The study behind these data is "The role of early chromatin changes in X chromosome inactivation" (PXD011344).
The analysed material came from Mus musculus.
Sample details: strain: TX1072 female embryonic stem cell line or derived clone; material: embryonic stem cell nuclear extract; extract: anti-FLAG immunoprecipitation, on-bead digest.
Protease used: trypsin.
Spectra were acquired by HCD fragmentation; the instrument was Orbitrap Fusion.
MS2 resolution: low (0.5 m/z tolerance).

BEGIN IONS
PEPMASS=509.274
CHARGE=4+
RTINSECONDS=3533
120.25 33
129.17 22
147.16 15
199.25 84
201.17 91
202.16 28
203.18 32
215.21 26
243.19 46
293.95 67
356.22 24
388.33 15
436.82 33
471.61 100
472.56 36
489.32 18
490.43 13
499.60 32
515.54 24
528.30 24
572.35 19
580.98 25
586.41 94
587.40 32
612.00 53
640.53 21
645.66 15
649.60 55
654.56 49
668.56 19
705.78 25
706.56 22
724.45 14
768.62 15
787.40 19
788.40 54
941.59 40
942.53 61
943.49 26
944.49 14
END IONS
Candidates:
1. FMSHSEFKDLILPTIQK, probability 90%
Formula: C94H148N22O26S; Intensity explained: 27%; Cleavages seen: 6 of 16; From protein: Stalled ribosome sensor GCN1 (Gcn1, E9PVA8); Location: 252-268; Species: Mus musculus; Neutral mass: 2033.067 Da; Order taken from the database: F1-L10, I15-Q16
What each peak is: imm(F) (120.25), y1-18 (129.17), y1 (147.16), y5^2+ (293.95), y3 (388.33), y4 (489.32), b5-18 (572.35), y5 (586.41), y5 iso1 (587.40), b10^2+ (612.00), b11^2+ (668.56)